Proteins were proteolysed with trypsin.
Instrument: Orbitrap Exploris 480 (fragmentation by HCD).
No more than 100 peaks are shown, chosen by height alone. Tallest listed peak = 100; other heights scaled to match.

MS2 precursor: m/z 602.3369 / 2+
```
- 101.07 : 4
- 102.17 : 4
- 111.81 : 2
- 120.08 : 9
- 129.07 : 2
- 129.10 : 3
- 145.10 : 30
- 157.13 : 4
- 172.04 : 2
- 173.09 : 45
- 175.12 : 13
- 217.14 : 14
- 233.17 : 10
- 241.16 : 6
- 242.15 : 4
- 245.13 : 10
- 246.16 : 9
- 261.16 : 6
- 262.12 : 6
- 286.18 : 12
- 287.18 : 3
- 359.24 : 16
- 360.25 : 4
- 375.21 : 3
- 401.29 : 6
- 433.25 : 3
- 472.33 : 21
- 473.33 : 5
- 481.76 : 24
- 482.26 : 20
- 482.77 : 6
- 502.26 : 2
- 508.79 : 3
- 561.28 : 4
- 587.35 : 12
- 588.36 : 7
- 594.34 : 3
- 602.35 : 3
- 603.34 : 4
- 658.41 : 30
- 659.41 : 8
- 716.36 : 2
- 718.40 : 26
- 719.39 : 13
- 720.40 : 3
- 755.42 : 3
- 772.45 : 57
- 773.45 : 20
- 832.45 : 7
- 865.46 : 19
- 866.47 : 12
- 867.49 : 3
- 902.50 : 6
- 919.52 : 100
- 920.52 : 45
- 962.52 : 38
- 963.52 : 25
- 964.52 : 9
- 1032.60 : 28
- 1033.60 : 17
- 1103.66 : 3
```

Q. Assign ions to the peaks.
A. a2+ 101.07, immonium F 120.08, b2+ 129.07, y1+ 175.12, b3+ 242.15, y3+ 401.29, y8++ 481.76, y8++ 13C 482.26, y8++ 13C2 482.77, y5+ 587.35, y5+ 13C 588.36, y6+ 718.40, y7+ 865.46, y7+ 13C 866.47, y8+ 962.52, y8+ 13C 963.52, y8+ 13C2 964.52

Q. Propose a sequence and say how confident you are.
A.
1) GALPFMADLLR [0.98]

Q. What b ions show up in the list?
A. b2 and b3.